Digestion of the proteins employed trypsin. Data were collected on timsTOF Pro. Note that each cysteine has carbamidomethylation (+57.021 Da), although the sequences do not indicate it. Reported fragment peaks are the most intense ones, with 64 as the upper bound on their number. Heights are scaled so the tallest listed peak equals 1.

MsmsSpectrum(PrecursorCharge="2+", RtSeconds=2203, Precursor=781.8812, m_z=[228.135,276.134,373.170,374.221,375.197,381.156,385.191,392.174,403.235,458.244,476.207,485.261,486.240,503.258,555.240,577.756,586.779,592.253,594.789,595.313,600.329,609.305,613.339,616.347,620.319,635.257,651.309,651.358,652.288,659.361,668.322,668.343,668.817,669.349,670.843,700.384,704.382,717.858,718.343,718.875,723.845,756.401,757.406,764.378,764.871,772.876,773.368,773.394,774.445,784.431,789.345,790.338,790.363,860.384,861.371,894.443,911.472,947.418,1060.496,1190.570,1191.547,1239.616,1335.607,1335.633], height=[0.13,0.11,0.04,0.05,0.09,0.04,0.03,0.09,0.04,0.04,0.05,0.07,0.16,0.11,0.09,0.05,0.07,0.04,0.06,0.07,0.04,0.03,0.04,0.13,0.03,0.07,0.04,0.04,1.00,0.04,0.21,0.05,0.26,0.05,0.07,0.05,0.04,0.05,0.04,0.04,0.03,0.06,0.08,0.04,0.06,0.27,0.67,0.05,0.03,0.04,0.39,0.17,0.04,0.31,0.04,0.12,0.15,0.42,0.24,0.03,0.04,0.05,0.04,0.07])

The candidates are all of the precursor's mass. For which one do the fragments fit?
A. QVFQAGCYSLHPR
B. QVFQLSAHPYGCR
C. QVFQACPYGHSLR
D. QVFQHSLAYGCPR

QVFQLSAHPYGCR, listed as B.

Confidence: high
Peak labels:
228.135,b2
276.134,internal-FQ
375.197,b3
392.174,y3
486.240,b4-NH3
503.258,b4
555.240,y4
594.789,y10(2+)
616.347,b5
635.257,y5-NH3
652.288,y5
668.322,y11(2+)
717.858,y12(2+)
756.401,b7-H2O
772.876,prec-H2O(2+)
773.368,prec-NH3(2+)
789.345,y6
860.384,y7
894.443,b8-NH3
911.472,b8
947.418,y8
1060.496,y9
1335.633,y11